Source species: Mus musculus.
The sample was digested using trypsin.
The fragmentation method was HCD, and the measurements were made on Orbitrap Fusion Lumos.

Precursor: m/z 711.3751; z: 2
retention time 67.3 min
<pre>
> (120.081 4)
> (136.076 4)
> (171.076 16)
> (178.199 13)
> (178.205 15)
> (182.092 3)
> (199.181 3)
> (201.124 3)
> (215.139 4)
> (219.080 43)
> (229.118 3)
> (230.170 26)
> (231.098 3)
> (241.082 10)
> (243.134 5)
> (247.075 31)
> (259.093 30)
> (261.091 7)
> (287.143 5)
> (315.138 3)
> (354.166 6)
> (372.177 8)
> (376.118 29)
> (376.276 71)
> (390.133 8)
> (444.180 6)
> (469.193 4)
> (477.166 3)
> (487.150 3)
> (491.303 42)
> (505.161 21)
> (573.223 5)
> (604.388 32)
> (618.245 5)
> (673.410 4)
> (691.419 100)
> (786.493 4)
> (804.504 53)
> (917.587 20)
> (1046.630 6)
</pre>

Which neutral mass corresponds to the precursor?
Taking the proton mass 1.00728 off the m/z and then multiplying by 2 gives 1420.736 Da.

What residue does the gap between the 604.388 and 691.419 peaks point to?
Delta = 87.031; match: serine (S) (residue mass 87.032).

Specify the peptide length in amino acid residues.
The peptide is 10 residues long.

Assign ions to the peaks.
376.276: y1 +K[+229.1629]; 491.303: y2 +D; 604.388: y3 +L; 691.419: y4 +S; 804.504: y5 +L; 917.587: y6 +L; 1046.630: y7 +E; 247.075: b2 +DM; 376.118: b3 +E; 505.161: b4 +E; 618.245: b5 +L; 673.410: y4-H2O; 786.493: y5-H2O; 487.150: b4-H2O; 219.080: a2; 477.166: a4; 201.124: int LS; 215.139: int EL-CO; 229.118: int LD; 231.098: int EE-CO; 241.082: int EE-H2O; 243.134: int EL; 259.093: int EE; 261.091: int ME; 354.166: int EEL-H2O; 372.177: int EEL; 390.133: int MEE; 230.170: whole tag

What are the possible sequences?
  DMEELLSLDK[+229.1629] - 99%

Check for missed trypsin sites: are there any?
It has none.

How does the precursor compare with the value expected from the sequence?
The calculated m/z is 711.3734, so the error is +2.4 ppm.

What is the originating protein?
1,5-anhydro-D-fructose reductase (Akr1e2, Q9DCT1), residues 270 to 279 (not unique: other genes encoding it, 1).